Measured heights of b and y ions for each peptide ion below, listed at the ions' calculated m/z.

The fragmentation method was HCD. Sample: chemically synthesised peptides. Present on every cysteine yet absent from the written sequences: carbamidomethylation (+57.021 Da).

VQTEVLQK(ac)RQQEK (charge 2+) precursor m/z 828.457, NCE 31
#1 m/z = 147.113; ab = 800; id = y1
#2 m/z = 228.134; ab = 9198; id = b2
#3 m/z = 276.155; ab = 1700; id = y2
#4 m/z = 329.182; ab = 2099; id = b3
#5 m/z = 458.225; ab = 3601; id = b4
#6 m/z = 532.273; ab = 600; id = y4
#7 m/z = 550.315; ab = 600; id = y8++
#8 m/z = 557.293; ab = 2199; id = b5
#9 m/z = 599.849; ab = 800; id = y9++
#10 m/z = 664.370; ab = 1000; id = y10++
#11 m/z = 688.374; ab = 3501; id = y5
#12 m/z = 714.894; ab = 8700; id = y11++
#13 m/z = 778.923; ab = 2900; id = y12++
#14 m/z = 858.479; ab = 4499; id = y6
#15 m/z = 986.538; ab = 6601; id = y7
#16 m/z = 1099.622; ab = 9999; id = y8
#17 m/z = 1198.690; ab = 4899; id = y9
#18 m/z = 1327.733; ab = 3300; id = y10
#19 m/z = 1428.781; ab = 9501; id = y11

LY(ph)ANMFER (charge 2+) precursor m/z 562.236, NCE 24
#1 m/z = 175.119; ab = 1600; id = y1
#2 m/z = 304.162; ab = 1200; id = y2
#3 m/z = 357.121; ab = 7201; id = b2
#4 m/z = 428.158; ab = 1700; id = b3
#5 m/z = 451.230; ab = 2700; id = y3
#6 m/z = 505.694; ab = 200; id = y7++
#7 m/z = 542.201; ab = 1100; id = b4
#8 m/z = 582.270; ab = 1700; id = y4
#9 m/z = 673.242; ab = 900; id = b5
#10 m/z = 696.313; ab = 2600; id = y5
#11 m/z = 767.350; ab = 9999; id = y6
#12 m/z = 820.310; ab = 100; id = b6
#13 m/z = 949.353; ab = 100; id = b7
#14 m/z = 1010.380; ab = 4399; id = y7

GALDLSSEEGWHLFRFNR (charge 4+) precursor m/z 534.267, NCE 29
#1 m/z = 129.066; ab = 1100; id = b2
#2 m/z = 175.119; ab = 400; id = y1
#3 m/z = 242.150; ab = 700; id = b3
#4 m/z = 357.177; ab = 1000; id = b4
#5 m/z = 370.204; ab = 200; id = y5++
#6 m/z = 411.553; ab = 200; id = y9+++
#7 m/z = 426.746; ab = 400; id = y6++
#8 m/z = 436.230; ab = 100; id = y3
#9 m/z = 454.567; ab = 200; id = y10+++
#10 m/z = 470.261; ab = 300; id = b5
#11 m/z = 495.275; ab = 1000; id = y7++
#12 m/z = 497.581; ab = 200; id = y11+++
#13 m/z = 526.592; ab = 1400; id = y12+++
#14 m/z = 555.602; ab = 2300; id = y13+++
#15 m/z = 588.315; ab = 600; id = y8++
#16 m/z = 593.297; ab = 1500; id = y14+++
#17 m/z = 616.825; ab = 3100; id = y9++
#18 m/z = 631.639; ab = 1500; id = y15+++
#19 m/z = 669.334; ab = 400; id = y16+++
#20 m/z = 681.347; ab = 3100; id = y10++
#21 m/z = 745.868; ab = 2800; id = y11++
#22 m/z = 789.384; ab = 4599; id = y12++
#23 m/z = 832.900; ab = 9999; id = y13++
#24 m/z = 889.442; ab = 1100; id = y14++
#25 m/z = 946.956; ab = 900; id = y15++

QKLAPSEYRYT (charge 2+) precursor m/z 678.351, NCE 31
#1 m/z = 257.161; ab = 300; id = b2
#2 m/z = 370.245; ab = 1500; id = b3
#3 m/z = 439.230; ab = 100; id = y3
#4 m/z = 441.282; ab = 600; id = b4
#5 m/z = 458.214; ab = 600; id = y7++
#6 m/z = 602.293; ab = 1300; id = y4
#7 m/z = 614.322; ab = 400; id = y10++
#8 m/z = 618.822; ab = 100; id = b10++
#9 m/z = 731.336; ab = 200; id = y5
#10 m/z = 818.368; ab = 700; id = y6
#11 m/z = 915.421; ab = 9999; id = y7
#12 m/z = 986.458; ab = 4299; id = y8
#13 m/z = 1099.542; ab = 3999; id = y9

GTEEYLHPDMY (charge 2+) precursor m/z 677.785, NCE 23
#1 m/z = 159.076; ab = 4599; id = b2
#2 m/z = 182.081; ab = 9301; id = y1
#3 m/z = 288.119; ab = 1400; id = b3
#4 m/z = 313.122; ab = 1999; id = y2
#5 m/z = 417.162; ab = 2900; id = b4
#6 m/z = 525.201; ab = 8300; id = y4
#7 m/z = 580.225; ab = 1700; id = b5
#8 m/z = 598.750; ab = 3601; id = y9++
#9 m/z = 649.274; ab = 1500; id = y10++
#10 m/z = 662.260; ab = 7201; id = y5
#11 m/z = 693.309; ab = 2400; id = b6
#12 m/z = 775.344; ab = 5200; id = y6
#13 m/z = 830.368; ab = 5898; id = b7
#14 m/z = 938.408; ab = 9999; id = y7
#15 m/z = 1042.448; ab = 2700; id = b9
#16 m/z = 1067.450; ab = 8900; id = y8
#17 m/z = 1173.488; ab = 5600; id = b10
#18 m/z = 1196.493; ab = 6098; id = y9

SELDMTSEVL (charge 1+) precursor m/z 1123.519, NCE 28
#1 m/z = 217.082; ab = 5844; id = b2
#2 m/z = 330.166; ab = 3259; id = b3
#3 m/z = 445.193; ab = 9999; id = b4
#4 m/z = 576.233; ab = 5956; id = b5
#5 m/z = 677.281; ab = 9774; id = b6
#6 m/z = 764.313; ab = 3034; id = b7
#7 m/z = 893.356; ab = 7304; id = b8
#8 m/z = 992.424; ab = 4494; id = b9

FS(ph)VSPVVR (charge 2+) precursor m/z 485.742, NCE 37
#1 m/z = 175.119; ab = 6601; id = y1
#2 m/z = 235.658; ab = 2600; id = y4++
#3 m/z = 274.187; ab = 1000; id = y2
#4 m/z = 279.174; ab = 400; id = y5++
#5 m/z = 315.074; ab = 700; id = b2
#6 m/z = 373.256; ab = 800; id = y3
#7 m/z = 470.309; ab = 8197; id = y4
#8 m/z = 557.341; ab = 9999; id = y5
#9 m/z = 656.409; ab = 3200; id = y6
#10 m/z = 823.407; ab = 400; id = y7

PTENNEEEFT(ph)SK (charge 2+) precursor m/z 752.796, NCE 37
#1 m/z = 147.113; ab = 3401; id = y1
#2 m/z = 199.108; ab = 9999; id = b2
#3 m/z = 234.145; ab = 7299; id = y2
#4 m/z = 328.150; ab = 2600; id = b3
#5 m/z = 442.193; ab = 2500; id = b4
#6 m/z = 556.236; ab = 1600; id = b5
#7 m/z = 562.227; ab = 700; id = y4
#8 m/z = 685.279; ab = 1700; id = b6
#9 m/z = 814.321; ab = 1700; id = b7
#10 m/z = 820.312; ab = 700; id = y6
#11 m/z = 943.364; ab = 1200; id = b8
#12 m/z = 1090.432; ab = 1100; id = b9

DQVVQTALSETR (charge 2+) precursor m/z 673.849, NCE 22
#1 m/z = 175.119; ab = 300; id = y1
#2 m/z = 244.093; ab = 9599; id = b2
#3 m/z = 276.167; ab = 900; id = y2
#4 m/z = 343.161; ab = 9999; id = b3
#5 m/z = 405.209; ab = 1000; id = y3
#6 m/z = 442.230; ab = 4799; id = b4
#7 m/z = 453.238; ab = 400; id = y8++
#8 m/z = 492.241; ab = 3300; id = y4
#9 m/z = 502.772; ab = 300; id = y9++
#10 m/z = 552.306; ab = 600; id = y10++
#11 m/z = 570.288; ab = 1100; id = b5
#12 m/z = 605.325; ab = 2500; id = y5
#13 m/z = 616.336; ab = 200; id = y11++
#14 m/z = 671.336; ab = 1000; id = b6
#15 m/z = 676.362; ab = 2800; id = y6
#16 m/z = 742.373; ab = 700; id = b7
#17 m/z = 777.410; ab = 4699; id = y7
#18 m/z = 855.457; ab = 900; id = b8
#19 m/z = 905.469; ab = 8900; id = y8
#20 m/z = 942.489; ab = 200; id = b9
#21 m/z = 1004.537; ab = 7797; id = y9
#22 m/z = 1103.605; ab = 2800; id = y10

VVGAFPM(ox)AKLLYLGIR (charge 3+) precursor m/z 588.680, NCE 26
#1 m/z = 199.144; ab = 1200; id = b2
#2 m/z = 256.166; ab = 200; id = b3
#3 m/z = 621.372; ab = 200; id = y5
#4 m/z = 645.884; ab = 1500; id = y11++
#5 m/z = 719.418; ab = 700; id = y12++
#6 m/z = 754.937; ab = 300; id = y13++
#7 m/z = 783.447; ab = 9999; id = y14++
#8 m/z = 832.981; ab = 1000; id = y15++
#9 m/z = 847.540; ab = 100; id = y7

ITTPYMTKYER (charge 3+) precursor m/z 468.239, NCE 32
#1 m/z = 175.119; ab = 1300; id = y1
#2 m/z = 215.139; ab = 1300; id = b2
#3 m/z = 304.162; ab = 300; id = y2
#4 m/z = 348.687; ab = 200; id = y5++
#5 m/z = 414.208; ab = 400; id = y6++
#6 m/z = 467.225; ab = 1500; id = y3
#7 m/z = 495.739; ab = 1899; id = y7++
#8 m/z = 544.266; ab = 9999; id = y8++
#9 m/z = 594.790; ab = 2099; id = y9++
#10 m/z = 595.320; ab = 1999; id = y4
#11 m/z = 614.800; ab = 400; id = b10++
#12 m/z = 645.313; ab = 400; id = y10++
#13 m/z = 696.367; ab = 3501; id = y5
#14 m/z = 707.343; ab = 600; id = b6
#15 m/z = 827.408; ab = 4699; id = y6
#16 m/z = 990.471; ab = 3200; id = y7
#17 m/z = 1087.524; ab = 2900; id = y8

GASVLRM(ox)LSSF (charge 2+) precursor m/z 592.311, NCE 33
#1 m/z = 129.066; ab = 2099; id = b2
#2 m/z = 166.086; ab = 9999; id = y1
#3 m/z = 216.098; ab = 2700; id = b3
#4 m/z = 253.118; ab = 8500; id = y2
#5 m/z = 315.166; ab = 800; id = b4
#6 m/z = 340.150; ab = 800; id = y3
#7 m/z = 366.197; ab = 700; id = b7++
#8 m/z = 422.739; ab = 300; id = b8++
#9 m/z = 453.234; ab = 300; id = y4
#10 m/z = 466.255; ab = 200; id = b9++
#11 m/z = 509.771; ab = 200; id = b10++
#12 m/z = 584.352; ab = 1100; id = b6
#13 m/z = 731.387; ab = 1600; id = b7
#14 m/z = 756.371; ab = 1800; id = y6
#15 m/z = 844.471; ab = 3401; id = b8
#16 m/z = 869.455; ab = 3999; id = y7
#17 m/z = 931.503; ab = 4699; id = b9
#18 m/z = 968.523; ab = 900; id = y8
#19 m/z = 1018.535; ab = 1999; id = b10
#20 m/z = 1055.555; ab = 1200; id = y9

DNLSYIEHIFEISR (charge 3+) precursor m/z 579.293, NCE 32
#1 m/z = 175.119; ab = 600; id = y1
#2 m/z = 230.077; ab = 9999; id = b2
#3 m/z = 262.151; ab = 600; id = y2
#4 m/z = 343.161; ab = 800; id = b3
#5 m/z = 375.235; ab = 1400; id = y3
#6 m/z = 430.193; ab = 300; id = b4
#7 m/z = 451.248; ab = 4199; id = y7++
#8 m/z = 504.278; ab = 1600; id = y4
#9 m/z = 515.769; ab = 1999; id = y8++
#10 m/z = 543.267; ab = 700; id = b9++
#11 m/z = 572.311; ab = 2900; id = y9++
#12 m/z = 651.346; ab = 7099; id = y5
#13 m/z = 653.843; ab = 5400; id = y10++
#14 m/z = 697.359; ab = 7201; id = y11++
#15 m/z = 753.901; ab = 2400; id = y12++
#16 m/z = 764.430; ab = 4399; id = y6
#17 m/z = 901.489; ab = 3401; id = y7
#18 m/z = 1030.532; ab = 3300; id = y8
#19 m/z = 1143.616; ab = 700; id = y9
#20 m/z = 1306.679; ab = 100; id = y10